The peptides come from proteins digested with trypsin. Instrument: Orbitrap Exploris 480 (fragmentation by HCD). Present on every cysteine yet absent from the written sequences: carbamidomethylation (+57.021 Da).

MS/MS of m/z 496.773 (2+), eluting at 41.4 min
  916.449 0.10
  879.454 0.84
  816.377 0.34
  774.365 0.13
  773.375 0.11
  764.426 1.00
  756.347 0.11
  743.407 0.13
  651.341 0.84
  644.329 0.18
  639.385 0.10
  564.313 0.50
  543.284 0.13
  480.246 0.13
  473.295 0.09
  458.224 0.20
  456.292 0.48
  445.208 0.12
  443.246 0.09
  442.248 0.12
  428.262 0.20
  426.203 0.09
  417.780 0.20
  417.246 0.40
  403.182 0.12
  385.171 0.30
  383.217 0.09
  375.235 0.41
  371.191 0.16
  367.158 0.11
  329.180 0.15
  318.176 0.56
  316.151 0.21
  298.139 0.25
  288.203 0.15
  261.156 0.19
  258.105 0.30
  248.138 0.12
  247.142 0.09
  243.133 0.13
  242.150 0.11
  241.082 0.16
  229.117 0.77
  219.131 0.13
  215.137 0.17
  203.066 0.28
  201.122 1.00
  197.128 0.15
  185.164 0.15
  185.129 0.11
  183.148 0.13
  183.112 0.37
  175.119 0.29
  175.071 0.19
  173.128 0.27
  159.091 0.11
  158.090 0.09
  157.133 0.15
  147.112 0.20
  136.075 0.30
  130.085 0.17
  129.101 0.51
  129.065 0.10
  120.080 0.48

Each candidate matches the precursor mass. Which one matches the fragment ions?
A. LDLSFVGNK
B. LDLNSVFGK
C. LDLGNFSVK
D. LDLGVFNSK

Choice A (LDLSFVGNK). b and y ions matched to peaks: 9 for A, 6 for B, 5 for C and 5 for D.

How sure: 99%
Ions assigned:
  120.08 immonium F
  129.10 y1-18
  130.09 y1-17
  147.11 y1
  201.12 a2
  229.12 b2
  247.14 int FV
  261.16 y2
  298.14 int DLS-18
  316.15 int DLS
  318.18 y3
  417.25 y4
  564.31 y5
  651.34 y6
  764.43 y7
  879.45 y8